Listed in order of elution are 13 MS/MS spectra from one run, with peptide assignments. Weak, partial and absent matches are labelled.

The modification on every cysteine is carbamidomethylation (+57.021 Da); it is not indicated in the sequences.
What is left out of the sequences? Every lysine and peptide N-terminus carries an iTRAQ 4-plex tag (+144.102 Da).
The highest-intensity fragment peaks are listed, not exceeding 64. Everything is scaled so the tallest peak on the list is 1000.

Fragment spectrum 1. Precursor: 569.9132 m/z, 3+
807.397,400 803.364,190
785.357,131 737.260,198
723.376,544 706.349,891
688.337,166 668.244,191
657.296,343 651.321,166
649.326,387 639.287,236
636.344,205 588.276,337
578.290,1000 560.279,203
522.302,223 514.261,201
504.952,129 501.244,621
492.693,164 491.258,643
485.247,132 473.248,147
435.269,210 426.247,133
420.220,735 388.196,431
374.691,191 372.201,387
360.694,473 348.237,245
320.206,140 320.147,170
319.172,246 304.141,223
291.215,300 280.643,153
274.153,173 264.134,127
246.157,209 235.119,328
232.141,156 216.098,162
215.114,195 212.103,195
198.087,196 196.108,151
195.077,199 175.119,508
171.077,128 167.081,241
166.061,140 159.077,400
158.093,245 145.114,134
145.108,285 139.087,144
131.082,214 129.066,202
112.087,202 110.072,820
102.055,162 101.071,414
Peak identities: 101.071 [immonium Q]; 102.055 [immonium E]; 112.087 [immonium R-NH3]; 129.066 [internal GA]; 131.082 [internal TG-CO]; 145.108 [whole tag]; 158.093 [y1-NH3]; 159.077 [internal TG]; 175.119 [y1]; 198.087 [internal SQ-H2O]; 215.114 [y2-NH3]; 216.098 [internal SQ]; 232.141 [y2]; 246.157 [b1]; 280.643 [y6-H2O++]; 319.172 [y3]; 372.201 [b3-H3PO4]; 420.220 [y4]; 473.248 [y5-H2O]; 491.258 [y5]; 501.244 [b4-H3PO4]; 560.279 [y6-H2O]; 578.290 [y6]; 588.276 [b5-H3PO4]; 649.326 [y7]; 668.244 [b5-H2O]; 688.337 [y8-H2O]; 706.349 [y8]; 803.364 [b7-H3PO4]; 807.397 [y9]
Putative peptide: TGS[Phospho]ESSQTGASATSGR (high, 95%)
Chemical formula: C59[13C]3H107N21[15N]O32P
Backbone bonds with an ion: 10 of 15
Precursor neutral mass: 1706.718 Da
Residues whose order the peaks leave open: G2-Q7

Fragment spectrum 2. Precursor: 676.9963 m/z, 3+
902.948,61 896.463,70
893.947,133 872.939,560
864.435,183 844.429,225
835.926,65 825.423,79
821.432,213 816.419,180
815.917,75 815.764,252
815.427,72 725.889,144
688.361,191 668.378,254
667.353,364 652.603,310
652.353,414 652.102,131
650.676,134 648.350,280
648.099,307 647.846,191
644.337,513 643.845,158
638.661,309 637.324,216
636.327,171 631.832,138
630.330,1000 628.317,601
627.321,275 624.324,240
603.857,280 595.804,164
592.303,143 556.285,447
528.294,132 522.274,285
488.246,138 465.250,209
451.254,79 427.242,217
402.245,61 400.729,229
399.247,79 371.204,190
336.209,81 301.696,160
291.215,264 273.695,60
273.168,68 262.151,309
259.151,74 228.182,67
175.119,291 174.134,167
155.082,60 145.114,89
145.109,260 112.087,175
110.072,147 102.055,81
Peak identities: 102.055 [immonium E]; 112.087 [immonium R-NH3]; 145.109 [whole tag]; 174.134 [a1]; 175.119 [y1]; 259.151 [b2]; 262.151 [y2]; 371.204 [y6++]; 399.247 [a4]; 427.242 [b4]; 488.246 [y4]; 556.285 [b5]; 595.804 [b12-H3PO4++]; 627.321 [b6]; 688.361 [y13-H3PO4++]
Putative peptide: GGPAEAPSPRGS[Phospho]PRPESR (moderate, 75%); or GGPAEAPS[Phospho]PRGSPRPESR (very low, 25%)
Precursor neutral mass: 2027.967 Da

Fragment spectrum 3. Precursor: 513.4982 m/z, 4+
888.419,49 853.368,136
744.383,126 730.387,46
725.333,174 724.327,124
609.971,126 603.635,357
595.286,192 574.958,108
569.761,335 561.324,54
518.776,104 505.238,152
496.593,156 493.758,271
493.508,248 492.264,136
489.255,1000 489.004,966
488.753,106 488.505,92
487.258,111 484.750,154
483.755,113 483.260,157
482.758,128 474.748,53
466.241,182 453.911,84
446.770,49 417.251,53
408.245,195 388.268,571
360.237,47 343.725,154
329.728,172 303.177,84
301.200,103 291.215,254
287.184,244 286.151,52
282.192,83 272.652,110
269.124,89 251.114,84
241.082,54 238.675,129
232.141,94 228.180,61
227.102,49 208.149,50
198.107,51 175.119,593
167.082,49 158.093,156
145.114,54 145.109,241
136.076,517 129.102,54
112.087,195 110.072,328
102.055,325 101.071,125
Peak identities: 101.071 [immonium Q]; 102.055 [immonium E]; 112.087 [immonium R-NH3]; 136.076 [immonium Y]; 145.109 [whole tag]; 158.093 [y1-NH3]; 175.119 [y1]; 232.141 [b1]; 286.151 [y2-NH3]; 287.184 [b3-H3PO4++]; 303.177 [y2]; 343.725 [b4-H3PO4++]; 408.245 [b5-H3PO4++]; 466.241 [y3]; 489.004 [parent-H3PO4++++]; 489.255 [parent-H3PO4++++ 13C]; 505.238 [y7++]; 569.761 [y8++]; 595.286 [y4]; 724.327 [y5]; 725.333 [y11-H3PO4++]; 744.383 [b10-H3PO4++]; 853.368 [y6]
Putative peptide: SKS[Phospho]IEEREEEYQR (high, 90%); or S[Phospho]KSIEEREEEYQR (very low, 10%)
Chemical formula: C77[13C]6H136N23[15N]2O33P
Backbone bonds with an ion: 9 of 12
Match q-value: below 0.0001
Precursor neutral mass: 2049.964 Da
Residues whose order the peaks leave open: K2-E5

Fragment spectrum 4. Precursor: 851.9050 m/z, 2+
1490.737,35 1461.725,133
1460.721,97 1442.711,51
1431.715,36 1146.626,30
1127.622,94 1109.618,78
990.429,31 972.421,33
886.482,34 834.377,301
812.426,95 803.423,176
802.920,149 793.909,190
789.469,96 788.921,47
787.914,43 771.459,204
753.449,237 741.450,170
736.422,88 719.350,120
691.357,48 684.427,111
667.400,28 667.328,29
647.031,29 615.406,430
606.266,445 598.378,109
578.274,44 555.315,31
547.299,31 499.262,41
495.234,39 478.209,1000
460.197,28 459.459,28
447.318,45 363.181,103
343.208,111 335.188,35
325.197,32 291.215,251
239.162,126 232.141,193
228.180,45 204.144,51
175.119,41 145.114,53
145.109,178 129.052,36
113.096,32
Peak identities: 145.109 [whole tag]; 204.144 [a1]; 232.141 [b1]; 291.215 [y1]; 325.197 [internal PAR]; 335.188 [a2]; 363.181 [b2]; 447.318 [y2]; 460.197 [b3-H2O]; 478.209 [b3]; 578.274 [a4]; 598.378 [y4-NH3]; 606.266 [b4]; 615.406 [y4]; 684.427 [y5-H3PO4]; 691.357 [a5]; 719.350 [b5]; 771.459 [y6-H3PO4]; 802.920 [parent-H3PO4++]; 803.423 [parent-H3PO4++ 13C]; 834.377 [b6]; 886.482 [y7-H3PO4]; 990.429 [b8-H3PO4]; 1127.622 [y9-H3PO4]
Putative peptide: SMDQLDSS[Phospho]PARK (high, 95%)
Chemical formula: C61[13C]6H116N19[15N]2O26PS
Backbone bonds with an ion: 9 of 11
Precursor neutral mass: 1701.795 Da
Residues whose order the peaks leave open: S7-S8, P9-A10

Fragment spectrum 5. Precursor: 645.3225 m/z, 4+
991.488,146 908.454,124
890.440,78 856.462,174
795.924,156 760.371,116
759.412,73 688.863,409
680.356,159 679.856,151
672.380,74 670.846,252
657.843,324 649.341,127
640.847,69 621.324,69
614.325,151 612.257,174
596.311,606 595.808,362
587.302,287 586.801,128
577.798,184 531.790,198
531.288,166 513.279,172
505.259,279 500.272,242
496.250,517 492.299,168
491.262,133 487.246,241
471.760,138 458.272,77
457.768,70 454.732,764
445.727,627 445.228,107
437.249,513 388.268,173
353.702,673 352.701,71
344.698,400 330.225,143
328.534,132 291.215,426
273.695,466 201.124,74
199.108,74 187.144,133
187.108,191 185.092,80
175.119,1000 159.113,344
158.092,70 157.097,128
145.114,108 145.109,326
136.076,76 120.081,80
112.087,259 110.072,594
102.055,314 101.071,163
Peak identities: 102.055 [immonium E]; 112.087 [immonium R-NH3]; 145.109 [whole tag]; 157.097 [internal SP-CO]; 158.092 [y1-NH3]; 159.113 [internal SV-CO]; 175.119 [y1]; 185.092 [internal SP]; 187.108 [internal SV]; 344.698 [b4-H2O++]; 353.702 [b4++]; 437.249 [y8++]; 445.727 [b6-H2O++]; 454.732 [b6++]; 471.760 [y9-H2O++]; 496.250 [b7-H2O++]; 505.259 [b7++]; 531.288 [y10++]; 531.790 [y10++ 13C]; 586.801 [y11-H2O++]; 587.302 [y11-NH3++]; 595.808 [y11++]; 596.311 [b9-H3PO4++]; 672.380 [y6-NH3]; 679.856 [y13-H3PO4++]; 680.356 [y13-H3PO4++ 13C]; 759.412 [y7-NH3]; 856.462 [y8-NH3]; 890.440 [b6-H2O]; 908.454 [b6]; 991.488 [b7-H2O]
Putative peptide: SKSDSDTLS[Phospho]VETSPSSVATRR (very low, 25%); or S[Phospho]KSDSDTLSVETSPSSVATRR (very low, 25%); or SKSDSDT[Phospho]LSVETSPSSVATRR (very low, 15%); or SKS[Phospho]DSDTLSVETSPSSVATRR (very low, 10%)
Precursor neutral mass: 2577.261 Da

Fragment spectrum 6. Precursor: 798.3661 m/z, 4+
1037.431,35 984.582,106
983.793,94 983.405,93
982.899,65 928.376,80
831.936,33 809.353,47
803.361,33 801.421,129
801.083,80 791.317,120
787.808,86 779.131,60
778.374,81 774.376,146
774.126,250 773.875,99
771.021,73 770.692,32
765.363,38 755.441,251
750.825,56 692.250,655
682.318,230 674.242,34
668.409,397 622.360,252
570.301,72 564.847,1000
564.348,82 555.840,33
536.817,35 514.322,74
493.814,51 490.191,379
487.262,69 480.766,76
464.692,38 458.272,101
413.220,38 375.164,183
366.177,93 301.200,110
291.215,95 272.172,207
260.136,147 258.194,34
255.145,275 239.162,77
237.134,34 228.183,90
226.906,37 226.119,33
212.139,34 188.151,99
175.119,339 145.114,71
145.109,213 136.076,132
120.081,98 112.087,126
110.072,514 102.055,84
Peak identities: 110.072 [immonium H]; 112.087 [immonium R-NH3]; 120.081 [immonium F]; 136.076 [immonium Y]; 145.109 [whole tag]; 175.119 [y1]; 237.134 [internal VH]; 255.145 [y2-NH3]; 260.136 [b1]; 272.172 [y2]; 375.164 [b2]; 458.272 [y4]; 464.692 [b7++]; 490.191 [b3]; 514.322 [y8++]; 555.840 [y9-H2O++]; 564.847 [y9++]; 622.360 [y10++]; 668.409 [y6]; 674.242 [b5-H2O]; 692.250 [b5]; 750.825 [b12-H3PO4++]; 755.441 [y7]; 773.875 [parent-H3PO4++++]; 774.126 [parent-H3PO4++++ 13C]; 774.376 [parent-H3PO4++++ 13C2]; 791.317 [b6]; 928.376 [b7]; 982.899 [b16-H3PO4++]; 983.405 [b16-H3PO4++ 13C]
Putative peptide: DDDSDVHS[Phospho]PRYSFSDDTKSPLSVPR (moderate, 75%); or DDDSDVHSPRYS[Phospho]FSDDTKSPLSVPR (very low, 20%)
Precursor neutral mass: 3189.435 Da

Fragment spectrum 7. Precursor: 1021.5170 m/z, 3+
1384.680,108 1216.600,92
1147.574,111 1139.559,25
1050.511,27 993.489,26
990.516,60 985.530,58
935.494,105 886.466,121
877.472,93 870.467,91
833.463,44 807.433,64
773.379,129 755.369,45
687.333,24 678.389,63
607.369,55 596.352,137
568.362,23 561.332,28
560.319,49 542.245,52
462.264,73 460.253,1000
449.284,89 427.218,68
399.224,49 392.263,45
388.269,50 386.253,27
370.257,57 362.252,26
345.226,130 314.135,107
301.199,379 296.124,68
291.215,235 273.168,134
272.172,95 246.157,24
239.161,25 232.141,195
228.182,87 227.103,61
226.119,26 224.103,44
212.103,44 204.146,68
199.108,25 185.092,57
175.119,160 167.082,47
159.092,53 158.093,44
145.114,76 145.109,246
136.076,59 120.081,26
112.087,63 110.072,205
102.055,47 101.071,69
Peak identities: 101.071 [immonium Q]; 102.055 [immonium E]; 145.109 [whole tag]; 167.082 [internal PS-H2O]; 185.092 [internal PS]; 199.108 [internal PE-CO]; 204.146 [a1]; 226.119 [internal PGA]; 227.103 [internal PE]; 232.141 [b1]; 291.215 [y1]; 296.124 [internal PSE-H2O]; 314.135 [internal PSE]; 345.226 [b2]; 370.257 [internal PK]; 392.263 [y2]; 427.218 [internal PSEI]; 449.284 [y3]; 460.253 [b3]; 560.319 [y4-NH3]; 596.352 [internal PEPK]; 678.389 [y5]; 755.369 [b6-H2O]; 773.379 [b6]; 807.433 [y6]; 877.472 [y15-H3PO4++]; 886.466 [b7]; 985.530 [b8]; 990.516 [y17-H3PO4++]; 993.489 [y8]; 1050.511 [y9]; 1147.574 [y10]; 1216.600 [y11-H3PO4]; 1384.680 [y13-H3PO4]
Putative peptide: SIDPSEIVPEPKPAS[Phospho]PGADETQGTK (very high, 99%)
Chemical formula: C121[13C]9H213N31[15N]3O48P
Backbone bonds with an ion: 14 of 24
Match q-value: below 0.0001
Precursor neutral mass: 3061.529 Da
Residues whose order the peaks leave open: P4-E6, P9-S15, A18-D19, T21-Q22

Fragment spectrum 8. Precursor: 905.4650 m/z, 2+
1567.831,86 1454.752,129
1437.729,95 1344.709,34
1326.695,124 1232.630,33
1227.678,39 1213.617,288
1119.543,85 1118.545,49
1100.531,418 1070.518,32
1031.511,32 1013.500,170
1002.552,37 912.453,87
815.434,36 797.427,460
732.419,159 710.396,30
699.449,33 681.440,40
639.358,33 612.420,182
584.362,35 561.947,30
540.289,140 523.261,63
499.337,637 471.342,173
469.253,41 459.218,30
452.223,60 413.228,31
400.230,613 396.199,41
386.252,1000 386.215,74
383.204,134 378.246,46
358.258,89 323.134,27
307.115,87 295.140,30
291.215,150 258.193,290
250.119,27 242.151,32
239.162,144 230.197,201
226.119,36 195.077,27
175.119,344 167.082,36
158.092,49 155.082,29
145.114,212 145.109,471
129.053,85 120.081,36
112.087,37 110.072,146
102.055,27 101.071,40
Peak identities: 101.071 [immonium Q]; 112.087 [immonium R-NH3]; 145.109 [whole tag]; 158.092 [y1-NH3]; 175.119 [y1]; 226.119 [internal PQ]; 230.197 [a1]; 242.151 [internal QI]; 258.193 [b1]; 358.258 [a2]; 383.204 [y3-NH3]; 386.252 [b2]; 400.230 [y3]; 469.253 [y4-H3PO4]; 471.342 [a3]; 499.337 [b3]; 540.289 [y5-H3PO4]; 612.420 [b4]; 639.358 [y6-H3PO4]; 681.440 [b5-H2O]; 699.449 [b5]; 710.396 [y7-H3PO4]; 797.427 [y8-H3PO4]; 912.453 [y9-H3PO4]; 1002.552 [b8]; 1013.500 [y10-H3PO4]; 1100.531 [y11-H3PO4]; 1213.617 [y12-H3PO4]; 1326.695 [y13-H3PO4]; 1454.752 [y14-H3PO4]
Putative peptide: IQIISTDSAVAS[Phospho]PQR (very high, 99%)
Chemical formula: C71[13C]3H129N21[15N]O28P
Backbone bonds with an ion: 8 of 14
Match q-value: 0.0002
Precursor neutral mass: 1808.915 Da
Residues whose order the peaks leave open: T6-S8, A9-S12, P13-Q14

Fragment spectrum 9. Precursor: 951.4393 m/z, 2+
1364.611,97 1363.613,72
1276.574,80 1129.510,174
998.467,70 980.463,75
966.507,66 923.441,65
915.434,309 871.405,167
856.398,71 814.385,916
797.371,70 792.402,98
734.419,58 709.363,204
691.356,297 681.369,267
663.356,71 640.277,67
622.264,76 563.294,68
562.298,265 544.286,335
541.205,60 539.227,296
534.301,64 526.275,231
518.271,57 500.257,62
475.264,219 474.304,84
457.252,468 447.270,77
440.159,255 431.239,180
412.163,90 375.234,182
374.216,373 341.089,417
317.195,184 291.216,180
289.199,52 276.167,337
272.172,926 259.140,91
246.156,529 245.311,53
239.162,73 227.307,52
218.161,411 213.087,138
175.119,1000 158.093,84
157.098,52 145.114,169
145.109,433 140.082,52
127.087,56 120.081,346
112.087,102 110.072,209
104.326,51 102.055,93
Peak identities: 112.087 [immonium R-NH3]; 120.081 [immonium F]; 145.109 [whole tag]; 158.093 [y1-NH3]; 175.119 [y1]; 218.161 [a1]; 246.156 [b1]; 259.140 [y2-NH3]; 276.167 [y2]; 289.199 [a2]; 317.195 [b2]; 341.089 [internal PY[Phospho]]; 374.216 [b3]; 375.234 [y3]; 440.159 [internal PY[Phospho]V]; 447.270 [a4]; 457.252 [b4-H2O]; 474.304 [y4]; 475.264 [b4]; 534.301 [a5]; 539.227 [internal PY[Phospho]VV]; 541.205 [internal TPY[Phospho]V]; 544.286 [b5-H2O]; 562.298 [b5]; 640.277 [internal PY[Phospho]VVT]; 681.369 [a6]; 691.356 [b6-H2O]; 709.363 [b6]; 792.402 [b7-CH4SO]; 814.385 [y6]; 856.398 [b7]; 915.434 [y7]; 923.441 [b8-CH4SO]; 1129.510 [y9-CH4SO]; 1276.574 [y10-CH4SO]; 1363.613 [y11-CH4SO]; 1364.611 [y11-CH4SO 13C]
Putative peptide: TAGTSFM[Oxidation]MTPY[Phospho]VVTR (low, 50%); or TAGTSFM[Oxidation]MT[Phospho]PYVVTR (low, 45%)
Precursor neutral mass: 1900.864 Da

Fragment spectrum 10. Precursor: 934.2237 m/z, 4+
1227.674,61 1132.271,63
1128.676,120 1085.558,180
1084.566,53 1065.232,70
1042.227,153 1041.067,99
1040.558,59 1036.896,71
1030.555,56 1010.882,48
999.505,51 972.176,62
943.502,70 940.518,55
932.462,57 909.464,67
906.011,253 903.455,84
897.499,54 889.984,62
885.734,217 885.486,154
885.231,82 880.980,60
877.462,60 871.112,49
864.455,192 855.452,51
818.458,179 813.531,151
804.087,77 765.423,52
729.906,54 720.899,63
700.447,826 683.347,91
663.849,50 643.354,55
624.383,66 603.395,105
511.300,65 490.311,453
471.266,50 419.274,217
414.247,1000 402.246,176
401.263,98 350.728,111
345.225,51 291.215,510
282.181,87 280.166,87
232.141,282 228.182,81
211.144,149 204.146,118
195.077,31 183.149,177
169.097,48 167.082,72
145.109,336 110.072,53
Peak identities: 145.109 [whole tag]; 169.097 [internal PA]; 183.149 [internal PL-CO]; 204.146 [a1]; 211.144 [internal PL]; 232.141 [b1]; 282.181 [internal PLA]; 291.215 [y1]; 345.225 [b2]; 350.728 [y5++]; 401.263 [y2-H2O]; 402.246 [y2-NH3]; 414.247 [b3-H3PO4]; 419.274 [y2]; 490.311 [y3]; 511.300 [b4-H3PO4]; 603.395 [y4]; 624.383 [b5-H3PO4]; 700.447 [y5]; 729.906 [b12-H3PO4++]; 765.423 [b13-H3PO4++]; 813.531 [y6]; 897.499 [y16-NH3++]; 906.011 [y16++]; 940.518 [y17-H3PO4++]; 1040.558 [y19-H3PO4++]; 1041.067 [y19-H3PO4++ 13C]; 1085.558 [b10-H3PO4]; 1128.676 [y9]
Putative peptide: SLS[Phospho]PLSGTTDTKAES[Phospho]PAGRVSDESVLPLAQK (high, 95%)
Chemical formula: C145[13C]9H263N40[15N]3O59P2
Backbone bonds with an ion: 10 of 30
Precursor neutral mass: 3732.866 Da
Residues whose order the peaks leave open: S3-S15, P16-D22, E23-V25

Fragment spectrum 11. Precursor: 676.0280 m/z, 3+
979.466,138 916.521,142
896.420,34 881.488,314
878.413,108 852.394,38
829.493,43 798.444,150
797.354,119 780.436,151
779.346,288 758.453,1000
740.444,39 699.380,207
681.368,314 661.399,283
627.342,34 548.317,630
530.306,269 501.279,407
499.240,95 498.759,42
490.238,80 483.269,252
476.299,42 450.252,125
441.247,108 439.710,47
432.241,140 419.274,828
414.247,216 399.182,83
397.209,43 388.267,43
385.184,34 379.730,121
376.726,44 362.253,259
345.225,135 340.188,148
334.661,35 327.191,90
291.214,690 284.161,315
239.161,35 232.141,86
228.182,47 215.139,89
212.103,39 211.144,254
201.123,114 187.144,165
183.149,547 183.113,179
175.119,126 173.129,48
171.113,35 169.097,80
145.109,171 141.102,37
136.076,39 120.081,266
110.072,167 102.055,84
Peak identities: 102.055 [immonium E]; 141.102 [internal AP-CO]; 145.109 [whole tag]; 169.097 [internal AP]; 173.129 [internal LS-CO]; 183.113 [internal LS-H2O]; 183.149 [internal PL-CO]; 187.144 [internal TL-CO]; 201.123 [internal LS]; 211.144 [internal PL]; 215.139 [internal TL]; 232.141 [b1]; 291.214 [y1]; 340.188 [internal PLE]; 345.225 [b2]; 362.253 [y2]; 379.730 [y6++]; 397.209 [internal PLEG]; 414.247 [b3-H2O]; 419.274 [y3]; 450.252 [y8-NH3++]; 501.279 [b4-H3PO4]; 530.306 [y4-H2O]; 548.317 [y4]; 661.399 [y5]; 699.380 [b6-H3PO4]; 740.444 [y6-H2O]; 758.453 [y6]; 779.346 [b6-H2O]; 797.354 [b6]; 798.444 [b7-H3PO4]; 829.493 [y7]; 878.413 [b7-H2O]; 896.420 [b7]; 916.521 [y8]; 979.466 [b8-H2O]
Putative peptide: SLSS[Phospho]PTVTLSAPLEGAK (low, 50%); or SLS[Phospho]SPTVTLSAPLEGAK (low, 45%)
Precursor neutral mass: 2025.062 Da

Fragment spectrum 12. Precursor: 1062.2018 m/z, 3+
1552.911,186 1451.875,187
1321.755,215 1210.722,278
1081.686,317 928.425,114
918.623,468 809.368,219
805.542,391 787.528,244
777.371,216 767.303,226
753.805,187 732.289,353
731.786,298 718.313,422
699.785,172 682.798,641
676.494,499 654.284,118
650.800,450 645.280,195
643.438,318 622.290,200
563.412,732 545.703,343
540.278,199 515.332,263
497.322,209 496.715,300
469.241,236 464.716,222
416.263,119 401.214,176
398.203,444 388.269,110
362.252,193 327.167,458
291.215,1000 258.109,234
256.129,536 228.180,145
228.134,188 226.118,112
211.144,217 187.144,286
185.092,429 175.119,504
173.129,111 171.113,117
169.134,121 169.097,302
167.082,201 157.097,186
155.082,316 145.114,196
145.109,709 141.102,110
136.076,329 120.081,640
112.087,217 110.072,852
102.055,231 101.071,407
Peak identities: 101.071 [immonium Q]; 102.055 [immonium E]; 112.087 [immonium R-NH3]; 136.076 [immonium Y]; 145.109 [whole tag]; 228.134 [internal GAV]; 291.215 [y1]; 496.715 [b8-H3PO4++]; 497.322 [internal ELK-H2O]; 515.332 [internal ELK]; 545.703 [b8++]; 563.412 [y2]; 654.284 [b11-H3PO4++]; 676.494 [y3]; 682.798 [b12-H3PO4++]; 718.313 [b13-H3PO4++]; 731.786 [b12++]; 732.289 [b12++ 13C]; 767.303 [b13++]; 787.528 [y4-H2O]; 805.542 [y4]; 918.623 [y5]; 1081.686 [y6]; 1210.722 [y7]; 1321.755 [y8-NH3]; 1451.875 [y9]; 1552.911 [y10]
Putative peptide: ARSM[Oxidation]DSS[Phospho]DLSDGAVTLQEYLELKK (very low, 35%); or ARS[Phospho]M[Oxidation]DSSDLSDGAVTLQEYLELKK (very low, 35%); or ARSM[Oxidation]DS[Phospho]SDLSDGAVTLQEYLELKK (very low, 25%)
Precursor neutral mass: 3183.584 Da

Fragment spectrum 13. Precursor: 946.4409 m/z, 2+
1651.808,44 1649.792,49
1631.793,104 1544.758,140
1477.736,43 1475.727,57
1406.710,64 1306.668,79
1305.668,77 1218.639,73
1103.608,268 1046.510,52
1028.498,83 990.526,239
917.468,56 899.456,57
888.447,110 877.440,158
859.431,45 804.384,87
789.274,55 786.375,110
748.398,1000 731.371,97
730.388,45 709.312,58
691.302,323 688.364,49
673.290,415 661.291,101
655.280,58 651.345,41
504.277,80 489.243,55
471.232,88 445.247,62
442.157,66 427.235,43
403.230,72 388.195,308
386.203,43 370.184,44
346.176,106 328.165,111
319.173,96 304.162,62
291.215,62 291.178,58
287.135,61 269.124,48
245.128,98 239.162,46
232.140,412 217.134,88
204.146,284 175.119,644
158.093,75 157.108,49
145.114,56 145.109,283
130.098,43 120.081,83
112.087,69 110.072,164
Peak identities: 112.087 [immonium R-NH3]; 120.081 [immonium F]; 145.109 [whole tag]; 157.108 [y1-H2O]; 158.093 [y1-NH3]; 175.119 [y1]; 204.146 [a1]; 217.134 [internal PF-CO]; 232.140 [b1]; 245.128 [internal PF]; 287.135 [y2-NH3]; 291.178 [a2]; 304.162 [y2]; 319.173 [b2]; 328.165 [internal PFT-H2O]; 346.176 [internal PFT]; 386.203 [y3-NH3]; 388.195 [b3-H3PO4]; 403.230 [y3]; 445.247 [internal PFTV]; 489.243 [b4-H3PO4]; 504.277 [y4]; 651.345 [y5]; 691.302 [b6-H3PO4]; 730.388 [y6-H2O]; 731.371 [y6-NH3]; 748.398 [y6]; 789.274 [b6]; 804.384 [b7-H3PO4]; 859.431 [y7-H2O]; 877.440 [y7]; 917.468 [b8-H3PO4]; 990.526 [y8]; 1046.510 [b9-H3PO4]; 1103.608 [y9]; 1218.639 [y10]; 1305.668 [y11]; 1306.668 [y11 13C]; 1406.710 [y12]; 1475.727 [y13-H3PO4]
Putative peptide: SSS[Phospho]TSDILEPFTVER (high, 95%)
Chemical formula: C75[13C]3H127N19[15N]O32P
Backbone bonds with an ion: 14 of 14
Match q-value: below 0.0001
Precursor neutral mass: 1890.867 Da
Residues whose order the peaks leave open: none

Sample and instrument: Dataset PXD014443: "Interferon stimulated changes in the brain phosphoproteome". The sample material stems from Mus musculus. Experimental condition: material: primary astrocytes; extract: singly phosphorylated peptides; fraction: 2. The protein sample was treated with trypsin for digestion. For these measurements the instrument was Q Exactive.